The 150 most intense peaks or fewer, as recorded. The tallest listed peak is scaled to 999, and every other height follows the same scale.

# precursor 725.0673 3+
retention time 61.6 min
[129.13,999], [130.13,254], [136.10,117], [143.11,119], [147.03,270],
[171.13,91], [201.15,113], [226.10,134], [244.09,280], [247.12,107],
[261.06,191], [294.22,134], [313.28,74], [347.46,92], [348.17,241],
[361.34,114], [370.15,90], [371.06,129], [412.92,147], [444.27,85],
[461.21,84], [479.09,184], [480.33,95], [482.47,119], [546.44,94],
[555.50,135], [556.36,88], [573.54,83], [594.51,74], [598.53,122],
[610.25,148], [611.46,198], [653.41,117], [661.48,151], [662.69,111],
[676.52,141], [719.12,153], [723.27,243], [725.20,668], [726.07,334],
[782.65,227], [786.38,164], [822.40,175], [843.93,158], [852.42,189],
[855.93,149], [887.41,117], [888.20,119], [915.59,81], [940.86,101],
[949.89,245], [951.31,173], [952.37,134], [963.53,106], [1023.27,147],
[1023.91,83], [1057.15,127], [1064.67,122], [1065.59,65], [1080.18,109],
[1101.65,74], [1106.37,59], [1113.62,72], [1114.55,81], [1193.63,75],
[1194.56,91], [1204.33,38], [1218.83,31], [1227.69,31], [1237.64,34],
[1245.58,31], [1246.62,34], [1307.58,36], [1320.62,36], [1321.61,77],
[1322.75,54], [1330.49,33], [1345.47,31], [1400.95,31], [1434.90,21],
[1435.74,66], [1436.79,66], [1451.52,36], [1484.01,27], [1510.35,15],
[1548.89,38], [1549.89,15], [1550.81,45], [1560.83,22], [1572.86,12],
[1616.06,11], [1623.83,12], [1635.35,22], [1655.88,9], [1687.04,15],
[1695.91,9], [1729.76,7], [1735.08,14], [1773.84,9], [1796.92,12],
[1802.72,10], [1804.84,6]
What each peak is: {"147.03": "y(1)+ +K", "261.06": "y(2)+ +N", "348.17": "y(3)+ +S", "479.09": "y(4)+ +M", "610.25": "y(5)+ +M", "822.40": "y(7)+ +VL", "951.31": "y(8)+ +E", "1064.67": "y(9)+ +L", "1193.63": "y(10)+ +E", "1321.61": "y(11)+ +K", "661.48": "y(11)++", "1434.90": "y(12)+ +I", "1548.89": "y(13)+ +N", "843.93": "y(14)++ +H", "949.89": "y(16)++ +LV", "1023.27": "y(17)++ +F", "313.28": "b(5)++", "370.15": "b(6)++ +N", "852.42": "b(7)+ +I", "555.50": "b(9)++ +KE", "782.65": "b(13)++", "129.13": "y(1)-H2O+", "244.09": "y(2)-NH3+", "461.21": "y(4)-H2O+", "963.53": "b(8)-NH3+", "546.44": "b(9)-H2O++", "676.52": "b(11)++ or b(17)+++", "719.12": "precursor-H2O+++", "952.37": "y(8)+ isotope", "1065.59": "y(9)+ isotope", "1322.75": "y(11)+ isotope", "1549.89": "y(13)+ isotope"}
Proposed sequence: KFLVHNIKELEVLMMSNK, secure, 99%
PTMs: none
Theoretical neutral mass: 2172.1799 Da
Precursor error: +0.1 ppm
Bond coverage: 15 of 17
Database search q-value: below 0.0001
Precursor neutral mass: 2172.180 Da
Stretches of unproven order: L3-V4, V12-L13

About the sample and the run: The sample was obtained from Xenopus laevis. Sample details: material: egg extract; extract: biotinylated H3.3 N-terminal tail peptide pull-down, streptavidin beads. Enzyme used for proteolysis: trypsin. Data were collected with HCD fragmentation on Orbitrap Fusion. Expect fragment mass errors of up to 0.5 m/z.